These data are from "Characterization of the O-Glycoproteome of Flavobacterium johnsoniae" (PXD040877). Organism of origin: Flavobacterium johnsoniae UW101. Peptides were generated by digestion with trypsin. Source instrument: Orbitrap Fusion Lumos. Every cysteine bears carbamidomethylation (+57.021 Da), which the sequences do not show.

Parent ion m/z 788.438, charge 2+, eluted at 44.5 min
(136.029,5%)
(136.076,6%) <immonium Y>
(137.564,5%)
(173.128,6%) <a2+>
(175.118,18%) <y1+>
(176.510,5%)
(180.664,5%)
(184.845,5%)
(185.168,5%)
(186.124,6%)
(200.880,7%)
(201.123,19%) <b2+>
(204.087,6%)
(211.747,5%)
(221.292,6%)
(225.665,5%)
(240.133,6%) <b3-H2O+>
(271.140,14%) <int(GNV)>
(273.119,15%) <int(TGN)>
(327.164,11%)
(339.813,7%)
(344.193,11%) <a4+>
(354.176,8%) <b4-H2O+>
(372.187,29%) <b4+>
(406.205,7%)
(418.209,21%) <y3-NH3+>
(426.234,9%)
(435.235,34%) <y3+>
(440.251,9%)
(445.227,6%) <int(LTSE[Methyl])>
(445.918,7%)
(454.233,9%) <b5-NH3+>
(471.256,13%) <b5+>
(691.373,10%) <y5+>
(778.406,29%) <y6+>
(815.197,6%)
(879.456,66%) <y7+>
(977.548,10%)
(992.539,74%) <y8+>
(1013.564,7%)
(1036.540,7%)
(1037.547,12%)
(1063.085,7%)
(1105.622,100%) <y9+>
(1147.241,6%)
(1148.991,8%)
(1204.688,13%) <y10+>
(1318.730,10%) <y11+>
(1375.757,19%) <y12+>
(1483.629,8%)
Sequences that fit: {"VTGNVLLTSE[Methyl]IPYR": "high, 90%"}
Mods: methylation on E10; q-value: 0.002; Protein: Polysaccharide export protein (Fjoh_0353, A5FN31); Residues: 728-741; Taxon: Flavobacterium johnsoniae; Measured neutral mass: 1574.861 Da; Order taken from the database: V1-T2, E10-I11, P12-Y13